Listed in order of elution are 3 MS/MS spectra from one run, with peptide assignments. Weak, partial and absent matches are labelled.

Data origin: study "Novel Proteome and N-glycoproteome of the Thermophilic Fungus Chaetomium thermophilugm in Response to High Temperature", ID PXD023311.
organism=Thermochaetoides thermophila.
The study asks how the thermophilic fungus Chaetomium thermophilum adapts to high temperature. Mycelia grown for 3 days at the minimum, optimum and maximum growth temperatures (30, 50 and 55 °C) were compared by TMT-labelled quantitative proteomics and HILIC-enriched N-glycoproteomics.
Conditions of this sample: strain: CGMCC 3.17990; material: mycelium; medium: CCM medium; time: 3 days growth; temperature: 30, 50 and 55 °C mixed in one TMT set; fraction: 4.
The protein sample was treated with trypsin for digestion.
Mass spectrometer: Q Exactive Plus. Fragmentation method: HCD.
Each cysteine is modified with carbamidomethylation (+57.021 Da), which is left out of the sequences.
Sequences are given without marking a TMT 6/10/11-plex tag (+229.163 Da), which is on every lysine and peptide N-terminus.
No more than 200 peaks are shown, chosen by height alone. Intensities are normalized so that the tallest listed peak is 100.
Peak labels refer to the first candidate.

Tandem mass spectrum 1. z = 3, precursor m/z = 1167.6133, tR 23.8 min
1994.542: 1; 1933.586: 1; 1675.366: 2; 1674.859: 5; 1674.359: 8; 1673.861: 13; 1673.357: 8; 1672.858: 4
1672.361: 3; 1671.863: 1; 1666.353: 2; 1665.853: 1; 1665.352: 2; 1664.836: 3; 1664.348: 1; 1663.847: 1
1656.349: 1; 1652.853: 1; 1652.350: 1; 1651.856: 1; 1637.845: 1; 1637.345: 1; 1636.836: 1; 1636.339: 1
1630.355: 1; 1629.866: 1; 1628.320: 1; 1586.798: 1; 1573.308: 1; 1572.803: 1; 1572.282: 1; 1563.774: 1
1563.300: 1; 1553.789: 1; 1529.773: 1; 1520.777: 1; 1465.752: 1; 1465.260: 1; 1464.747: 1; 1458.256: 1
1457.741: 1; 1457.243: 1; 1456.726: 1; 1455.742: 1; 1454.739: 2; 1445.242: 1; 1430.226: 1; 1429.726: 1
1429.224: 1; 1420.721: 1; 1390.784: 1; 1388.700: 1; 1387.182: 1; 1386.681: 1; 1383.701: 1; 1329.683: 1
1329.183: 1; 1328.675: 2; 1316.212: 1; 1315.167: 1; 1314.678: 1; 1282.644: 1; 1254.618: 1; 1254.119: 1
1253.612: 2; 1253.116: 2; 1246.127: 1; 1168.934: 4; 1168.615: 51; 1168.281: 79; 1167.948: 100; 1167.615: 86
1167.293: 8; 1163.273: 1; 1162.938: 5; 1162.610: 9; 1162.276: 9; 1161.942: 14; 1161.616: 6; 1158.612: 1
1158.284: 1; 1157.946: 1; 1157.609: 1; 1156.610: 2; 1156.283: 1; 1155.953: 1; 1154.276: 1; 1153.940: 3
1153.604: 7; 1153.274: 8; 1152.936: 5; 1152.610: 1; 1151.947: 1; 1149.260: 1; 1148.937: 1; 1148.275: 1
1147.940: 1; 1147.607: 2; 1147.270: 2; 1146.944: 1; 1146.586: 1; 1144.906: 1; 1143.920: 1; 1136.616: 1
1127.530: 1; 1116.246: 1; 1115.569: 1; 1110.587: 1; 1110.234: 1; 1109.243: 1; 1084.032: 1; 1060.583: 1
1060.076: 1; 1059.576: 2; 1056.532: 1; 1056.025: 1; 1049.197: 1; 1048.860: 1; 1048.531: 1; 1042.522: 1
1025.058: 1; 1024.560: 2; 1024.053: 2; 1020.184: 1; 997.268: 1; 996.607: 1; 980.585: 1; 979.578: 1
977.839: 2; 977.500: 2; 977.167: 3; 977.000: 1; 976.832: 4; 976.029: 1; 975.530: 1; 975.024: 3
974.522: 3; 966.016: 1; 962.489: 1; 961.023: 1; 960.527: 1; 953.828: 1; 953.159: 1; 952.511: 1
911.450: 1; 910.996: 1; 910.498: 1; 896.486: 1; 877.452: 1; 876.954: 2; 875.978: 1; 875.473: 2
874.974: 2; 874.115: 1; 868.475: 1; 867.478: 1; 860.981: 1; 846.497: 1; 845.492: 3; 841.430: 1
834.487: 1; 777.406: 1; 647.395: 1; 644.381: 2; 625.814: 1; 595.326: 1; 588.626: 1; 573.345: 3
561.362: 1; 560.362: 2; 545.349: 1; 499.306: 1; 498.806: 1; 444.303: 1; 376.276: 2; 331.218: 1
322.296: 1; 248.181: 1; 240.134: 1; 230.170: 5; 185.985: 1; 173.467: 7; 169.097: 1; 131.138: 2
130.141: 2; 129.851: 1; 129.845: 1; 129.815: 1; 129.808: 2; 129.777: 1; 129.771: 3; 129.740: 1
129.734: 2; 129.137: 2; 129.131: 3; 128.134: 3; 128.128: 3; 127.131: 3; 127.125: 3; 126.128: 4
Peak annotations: 376.276: y1+, 560.362: y3+, 647.395: y4+, 845.492: y6+, 1282.644: y10+, 1383.701: y11+, 1454.739: y12+, 1553.789: y13+, 777.406: y13++, 841.430: y14++, 876.954: y15++, 977.000: y17++, 1056.025: y19++, 1253.116: y23++, 1429.224: y26++, 1464.747: y27++, 976.832: y27+++, 331.218: b1+, 444.303: b2+, 573.345: b3+, 644.381: b4+, 996.607: b7+, 498.806: b7++, 1390.784: b11+, 874.974: b15++, 910.498: b16++, 974.522: b17++, 1024.053: b18++, 1059.576: b19++, 1328.675: b24++, 1563.300: b29++, 1663.847: y14-H2O+, 1420.721: y26-NH3++, 1520.777: y28-NH3++, 979.578: b7-NH3+, 966.016: b17-NH3++, 1136.616: b21-H2O++, 545.349: a3+, 1161.616: precursor-H2O+++, 1167.615: precursor+++, 169.097: internal AP, 230.170: whole tag, 126.128: reporter, 127.125: reporter, 127.131: reporter, 128.128: reporter, 128.134: reporter, 129.131: reporter, 129.137: reporter, 130.141: reporter, 131.138: reporter, 499.306: b7++ M+1, 561.362: y3+ M+1, 846.497: y6+ M+1, 875.473: b15++ M+1, 875.978: b15++ M+2, 877.452: y15++ M+1, 910.996: b16++ M+1, 975.024: b17++ M+1, 975.530: b17++ M+2, 976.029: b17++ M+3, 977.167: y27+++ M+1, 977.500: y27+++ M+2, 977.839: y27+++ M+3, 980.585: b7-NH3+ M+1, 1024.560: b18++ M+1, 1025.058: b18++ M+2, 1056.532: y19++ M+1, 1060.076: b19++ M+1, 1060.583: b19++ M+2, 1161.942: precursor-H2O+++ M+1, 1162.276: precursor-H2O+++ M+2, 1162.610: precursor-H2O+++ M+3, 1167.948: precursor+++ M+1, 1168.281: precursor+++ M+2, 1168.615: precursor+++ M+3, 1253.612: y23++ M+1, 1254.119: y23++ M+2, 1254.618: y23++ M+3, 1329.183: b24++ M+1, 1329.683: b24++ M+2, 1429.726: y26++ M+1, 1430.226: y26++ M+2, 1455.742: y12+ M+1, 1465.260: y27++ M+1, 1465.752: y27++ M+2
Likeliest peptide: TLEAPVRPPAEGTAEAQVATATNEPTSPSK and a sodium ion in place of a proton (+21.982 Da), position not fixed by the fragments
Est. probability: 0.90

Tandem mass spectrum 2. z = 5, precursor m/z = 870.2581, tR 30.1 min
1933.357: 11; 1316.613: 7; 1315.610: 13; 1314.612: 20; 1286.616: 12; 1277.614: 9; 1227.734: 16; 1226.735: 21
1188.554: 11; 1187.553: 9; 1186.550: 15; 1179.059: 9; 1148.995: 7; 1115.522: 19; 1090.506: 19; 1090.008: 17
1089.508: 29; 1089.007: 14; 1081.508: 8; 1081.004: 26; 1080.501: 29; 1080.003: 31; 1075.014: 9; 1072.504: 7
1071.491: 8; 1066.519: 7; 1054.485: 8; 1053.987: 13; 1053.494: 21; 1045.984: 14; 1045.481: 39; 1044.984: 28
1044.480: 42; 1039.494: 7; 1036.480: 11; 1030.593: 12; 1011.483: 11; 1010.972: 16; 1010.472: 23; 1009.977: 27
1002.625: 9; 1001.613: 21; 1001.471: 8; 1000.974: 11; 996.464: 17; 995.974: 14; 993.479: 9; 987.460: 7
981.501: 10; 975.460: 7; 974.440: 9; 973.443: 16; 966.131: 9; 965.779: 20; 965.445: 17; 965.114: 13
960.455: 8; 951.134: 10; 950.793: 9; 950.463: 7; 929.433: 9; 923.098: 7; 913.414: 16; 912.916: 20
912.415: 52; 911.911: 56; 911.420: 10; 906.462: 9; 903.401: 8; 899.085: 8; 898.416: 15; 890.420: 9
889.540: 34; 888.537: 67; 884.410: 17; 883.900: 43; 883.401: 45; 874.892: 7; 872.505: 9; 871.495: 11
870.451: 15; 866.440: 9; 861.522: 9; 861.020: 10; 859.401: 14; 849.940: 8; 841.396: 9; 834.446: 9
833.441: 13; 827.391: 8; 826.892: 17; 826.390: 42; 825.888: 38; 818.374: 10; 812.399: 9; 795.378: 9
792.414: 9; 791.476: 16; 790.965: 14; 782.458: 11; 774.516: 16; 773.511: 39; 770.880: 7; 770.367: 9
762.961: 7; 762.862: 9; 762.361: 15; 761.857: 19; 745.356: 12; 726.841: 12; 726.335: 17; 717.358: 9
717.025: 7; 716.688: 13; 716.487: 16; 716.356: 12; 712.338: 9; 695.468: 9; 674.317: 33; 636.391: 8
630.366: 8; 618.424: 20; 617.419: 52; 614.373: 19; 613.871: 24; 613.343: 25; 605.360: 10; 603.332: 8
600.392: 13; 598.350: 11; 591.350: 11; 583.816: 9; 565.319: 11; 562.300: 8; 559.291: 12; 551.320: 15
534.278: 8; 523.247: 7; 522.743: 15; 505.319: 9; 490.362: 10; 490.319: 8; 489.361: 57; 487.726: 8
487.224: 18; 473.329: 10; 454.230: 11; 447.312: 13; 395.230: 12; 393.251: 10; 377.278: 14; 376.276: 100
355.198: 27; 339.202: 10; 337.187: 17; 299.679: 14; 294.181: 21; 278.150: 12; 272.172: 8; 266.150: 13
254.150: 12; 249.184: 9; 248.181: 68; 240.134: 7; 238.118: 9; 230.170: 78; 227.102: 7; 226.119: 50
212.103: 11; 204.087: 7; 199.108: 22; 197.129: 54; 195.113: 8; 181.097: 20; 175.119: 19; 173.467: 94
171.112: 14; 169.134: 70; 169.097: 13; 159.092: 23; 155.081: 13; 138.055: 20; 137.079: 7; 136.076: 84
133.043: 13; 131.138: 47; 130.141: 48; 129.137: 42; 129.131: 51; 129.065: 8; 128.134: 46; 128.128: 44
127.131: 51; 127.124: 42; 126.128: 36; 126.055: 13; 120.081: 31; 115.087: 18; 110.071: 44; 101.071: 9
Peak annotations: 376.276: y1+, 489.361: y2+, 617.419: y3+, 716.487: y4+, 773.511: y5+, 888.537: y6+, 1001.613: y7+, 1226.735: y9+, 613.871: y9++, 790.965: y13++, 559.291: b3+, 674.317: b4+, 745.356: b5+, 859.401: b6+, 973.443: b7+, 1044.480: b8+, 1115.522: b9+, 1186.550: b10+, 1314.612: b11+, 726.335: b12++, 761.857: b13++, 825.888: b14++, 883.401: b15++, 911.911: b16++, 1009.977: b18++, 1053.494: b19++, 1089.007: b20++, 600.392: y3-NH3+, 605.360: y9-NH3++, 782.458: y13-NH3++, 841.396: b6-H2O+, 874.892: b15-NH3++, 903.401: b16-NH3++, 1000.974: b18-H2O++, 1080.003: b20-H2O++, 1179.059: b22-H2O++, 1277.614: b24-NH3++, 717.358: a5+, 1286.616: a11+, 155.081: internal GP, 169.097: internal AP, 169.134: internal PV-CO, 171.112: internal PT-CO, 181.097: internal PT-H2O, 197.129: internal PV, 199.108: internal PT, 226.119: internal PQ, 254.150: internal GPV, 294.181: internal PVP, 339.202: internal PQL, 355.198: internal PVSA, 393.251: internal PVPV, 395.230: internal PTPV, 454.230: internal PQLN[+0.9840], 551.320: internal PVPVGT, 591.350: internal PTPVPV, 101.071: Imm-Q, 110.071: Imm-H, 230.170: whole tag, 126.128: reporter, 127.124: reporter, 127.131: reporter, 128.128: reporter, 128.134: reporter, 129.131: reporter, 129.137: reporter, 130.141: reporter, 131.138: reporter, 377.278: y1+ M+1, 490.362: y2+ M+1, 614.373: y9++ M+1, 618.424: y3+ M+1, 726.841: b12++ M+1, 762.361: b13++ M+1, 762.862: b13++ M+2, 774.516: y5+ M+1, 826.390: b14++ M+1, 826.892: b14++ M+2, 827.391: b14++ M+3, 883.900: b15++ M+1, 889.540: y6+ M+1, 912.415: b16++ M+1, 912.916: b16++ M+2, 913.414: b16++ M+3, 974.440: b7+ M+1, 1001.471: b18-H2O++ M+1, 1002.625: y7+ M+1, 1010.472: b18++ M+1, 1010.972: b18++ M+2, 1045.481: b8+ M+1, 1053.987: b19++ M+1, 1054.485: b19++ M+2, 1080.501: b20-H2O++ M+1, 1081.004: b20-H2O++ M+2, 1081.508: b20-H2O++ M+3, 1089.508: b20++ M+1, 1090.008: b20++ M+2, 1090.506: b20++ M+3, 1187.553: b10+ M+1, 1188.554: b10+ M+2, 1227.734: y9+ M+1, 1315.610: b11+ M+1, 1316.613: b11+ M+2
Likeliest peptide: AEEDANNAAAQHAQN[+0.9840]GPVSAPTPVPVPVGTPQLN[+0.9840]GVQLK
Est. probability: 0.98
Formula: C183[13C]8H306N50[15N]2O63; Monoisotopic mass: 4346.2548 Da

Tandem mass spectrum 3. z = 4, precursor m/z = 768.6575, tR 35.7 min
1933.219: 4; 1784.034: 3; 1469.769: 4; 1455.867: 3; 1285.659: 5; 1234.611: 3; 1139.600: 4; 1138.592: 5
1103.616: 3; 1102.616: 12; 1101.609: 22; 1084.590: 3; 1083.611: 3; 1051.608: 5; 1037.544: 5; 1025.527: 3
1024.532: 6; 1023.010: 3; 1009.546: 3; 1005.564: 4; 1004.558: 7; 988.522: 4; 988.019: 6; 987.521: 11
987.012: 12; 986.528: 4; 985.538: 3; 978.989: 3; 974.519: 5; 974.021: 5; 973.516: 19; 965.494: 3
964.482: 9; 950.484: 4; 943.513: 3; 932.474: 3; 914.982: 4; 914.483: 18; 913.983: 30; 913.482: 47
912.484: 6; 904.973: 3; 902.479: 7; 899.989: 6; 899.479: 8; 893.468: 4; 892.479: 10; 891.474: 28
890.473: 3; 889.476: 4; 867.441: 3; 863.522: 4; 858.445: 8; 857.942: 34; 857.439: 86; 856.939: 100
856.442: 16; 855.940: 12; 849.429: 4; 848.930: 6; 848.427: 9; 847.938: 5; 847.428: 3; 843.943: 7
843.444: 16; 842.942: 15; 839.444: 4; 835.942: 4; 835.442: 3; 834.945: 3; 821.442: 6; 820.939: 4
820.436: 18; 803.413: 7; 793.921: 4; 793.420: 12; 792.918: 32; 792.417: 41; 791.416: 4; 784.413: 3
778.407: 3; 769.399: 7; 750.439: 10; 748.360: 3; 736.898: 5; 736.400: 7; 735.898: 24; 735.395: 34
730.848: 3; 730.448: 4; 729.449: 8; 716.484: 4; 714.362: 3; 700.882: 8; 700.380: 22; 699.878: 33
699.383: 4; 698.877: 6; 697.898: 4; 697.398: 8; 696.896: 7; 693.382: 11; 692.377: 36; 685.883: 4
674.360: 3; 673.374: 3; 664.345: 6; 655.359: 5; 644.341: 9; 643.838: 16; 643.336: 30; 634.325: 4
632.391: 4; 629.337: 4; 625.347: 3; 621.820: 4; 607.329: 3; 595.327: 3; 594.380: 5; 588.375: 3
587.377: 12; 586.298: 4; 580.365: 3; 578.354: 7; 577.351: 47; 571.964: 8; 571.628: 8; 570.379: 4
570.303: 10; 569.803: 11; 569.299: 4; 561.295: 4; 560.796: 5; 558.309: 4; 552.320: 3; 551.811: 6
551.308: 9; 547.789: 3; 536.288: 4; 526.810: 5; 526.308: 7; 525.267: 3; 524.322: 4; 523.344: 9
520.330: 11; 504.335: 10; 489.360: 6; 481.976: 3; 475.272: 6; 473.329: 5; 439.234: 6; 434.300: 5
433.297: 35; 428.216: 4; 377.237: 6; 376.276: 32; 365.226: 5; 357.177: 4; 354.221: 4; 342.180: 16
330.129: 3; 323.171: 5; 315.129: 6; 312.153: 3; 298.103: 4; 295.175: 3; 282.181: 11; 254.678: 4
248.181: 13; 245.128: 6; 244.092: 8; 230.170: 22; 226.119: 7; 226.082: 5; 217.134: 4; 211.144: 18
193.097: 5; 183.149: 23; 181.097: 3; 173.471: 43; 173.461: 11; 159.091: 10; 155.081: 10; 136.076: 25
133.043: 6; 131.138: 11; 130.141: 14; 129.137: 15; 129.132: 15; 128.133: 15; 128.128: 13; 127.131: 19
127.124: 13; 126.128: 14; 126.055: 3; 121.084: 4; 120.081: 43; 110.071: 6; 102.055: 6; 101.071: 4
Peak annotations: 376.276: y1+, 433.297: y2+, 520.330: y3+, 577.351: y4+, 692.377: y5+, 820.436: y6+, 891.474: y7+, 1004.558: y8+, 1101.609: y9+, 551.308: y9++, 643.838: y22++++, 698.877: b10++, 791.416: b12++, 855.940: b13++, 912.484: b14++, 803.413: y6-NH3+, 1084.590: y9-NH3+, 847.428: b5-H2O+, 282.181: internal PLA, 315.129: internal ANE, 357.177: internal NEL, 428.216: internal LANE, 525.267: internal PLAQD, 101.071: Imm-Q, 102.055: Imm-E, 120.081: Imm-F, 136.076: Imm-Y, 230.170: whole tag, 126.128: reporter, 127.124: reporter, 127.131: reporter, 128.128: reporter, 128.133: reporter, 129.132: reporter, 129.137: reporter, 130.141: reporter, 131.138: reporter, 121.084: Imm-F M+1, 434.300: y2+ M+1, 551.811: y9++ M+1, 578.354: y4+ M+1, 693.382: y5+ M+1, 699.383: b10++ M+1, 821.442: y6+ M+1, 856.442: b13++ M+1, 892.479: y7+ M+1, 1005.564: y8+ M+1, 1102.616: y9+ M+1, 1103.616: y9+ M+2
Likeliest peptide: RNN[+0.9840]SYGLTFLANELFPLAQDGSGK
Est. probability: 0.50
Not ruled out: RN[+0.9840]NSYGLTFLANELFPLAQDGSGK [0.45]
Positional isomers that this scan does not fully resolve.